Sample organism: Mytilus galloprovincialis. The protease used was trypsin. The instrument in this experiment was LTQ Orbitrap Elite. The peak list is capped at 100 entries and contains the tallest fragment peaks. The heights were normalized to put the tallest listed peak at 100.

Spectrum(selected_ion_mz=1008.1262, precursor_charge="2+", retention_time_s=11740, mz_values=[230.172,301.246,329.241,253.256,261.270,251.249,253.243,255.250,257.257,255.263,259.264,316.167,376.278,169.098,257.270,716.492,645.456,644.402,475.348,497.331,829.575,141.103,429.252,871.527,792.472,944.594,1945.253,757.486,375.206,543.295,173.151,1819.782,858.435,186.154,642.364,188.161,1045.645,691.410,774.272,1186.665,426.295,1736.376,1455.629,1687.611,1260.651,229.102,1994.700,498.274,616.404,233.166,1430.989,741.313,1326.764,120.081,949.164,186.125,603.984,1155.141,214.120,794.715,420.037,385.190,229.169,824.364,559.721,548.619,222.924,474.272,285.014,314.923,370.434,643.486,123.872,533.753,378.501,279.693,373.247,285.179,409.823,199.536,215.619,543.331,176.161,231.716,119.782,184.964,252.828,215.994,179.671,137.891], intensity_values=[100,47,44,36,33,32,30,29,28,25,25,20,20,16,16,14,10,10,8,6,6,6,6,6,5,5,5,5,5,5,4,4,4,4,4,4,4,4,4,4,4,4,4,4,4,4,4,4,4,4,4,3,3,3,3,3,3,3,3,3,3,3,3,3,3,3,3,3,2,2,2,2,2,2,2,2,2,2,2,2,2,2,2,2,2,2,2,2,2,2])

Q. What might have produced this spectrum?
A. (+229.16)-VPAFLNVTDIAGLVK(+229.16)
ID confidence: 0.99

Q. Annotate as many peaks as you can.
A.
376.278  y1
475.348  y2
645.456  y4
716.492  y5
829.575  y6
1045.645  y8
329.241  b1
426.295  b2
497.331  b3
644.402  b4
757.486  b5
871.527  b6
1186.665  b9
301.246  a1
616.404  a4
316.167  int. PAF
375.206  int. FLN
429.252  int. PAFL
474.272  int. FLNV
543.295  int. PAFLN
642.364  int. PAFLNV
120.081  imm. F
230.172  cleaved tag

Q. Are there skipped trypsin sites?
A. None were missed.